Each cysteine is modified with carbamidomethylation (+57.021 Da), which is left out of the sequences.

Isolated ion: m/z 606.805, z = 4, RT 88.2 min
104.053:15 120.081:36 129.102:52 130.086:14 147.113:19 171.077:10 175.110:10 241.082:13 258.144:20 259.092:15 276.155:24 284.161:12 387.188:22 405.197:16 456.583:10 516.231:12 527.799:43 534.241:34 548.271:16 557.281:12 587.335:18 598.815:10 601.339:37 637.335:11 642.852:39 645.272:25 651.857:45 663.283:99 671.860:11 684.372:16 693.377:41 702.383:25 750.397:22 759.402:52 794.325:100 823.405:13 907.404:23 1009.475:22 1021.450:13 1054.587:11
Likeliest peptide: KLLEDRVAEFTTNLMEEEEK - almost certain, 99%
Modifications: none; Elemental formula: C104H170N26O38S; Bonds covered: 11 of 19; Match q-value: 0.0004; Taxon: Mus musculus; Measured neutral mass: 2423.191 Da; Stretches of unproven order: K1-E9
Peak assignments:
- Imm-M, 104.053
- Imm-F, 120.081
- y1-18, 129.102
- y1-17, 130.086
- y1, 147.113
- internal-EE-18, 241.082
- y2-18, 258.144
- internal-EE, 259.092
- y2, 276.155
- y3-18, 387.188
- y3, 405.197
- y4-18, 516.231
- b9^2+, 527.799
- y4, 534.241
- b10^2+, 601.339
- b11-18^2+, 642.852
- y5-18, 645.272
- b11^2+, 651.857
- y5, 663.283
- b12-18^2+, 693.377
- b12^2+, 702.383
- b13-18^2+, 750.397
- b13^2+, 759.402
- y6, 794.325
- y7, 907.404
- y8, 1021.450
- b9, 1054.587

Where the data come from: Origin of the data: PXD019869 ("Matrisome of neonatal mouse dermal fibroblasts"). Sample organism: Mus musculus. The sample: material: extracellular matrix deposited by neonatal dermal fibroblasts; genotype: Spag17 heterozygous; extract: decellularized matrix, urea solubilized, deglycosylated, Lys-C/trypsin digest. Proteins were proteolysed with trypsin. Acquired on LTQ Orbitrap Velos.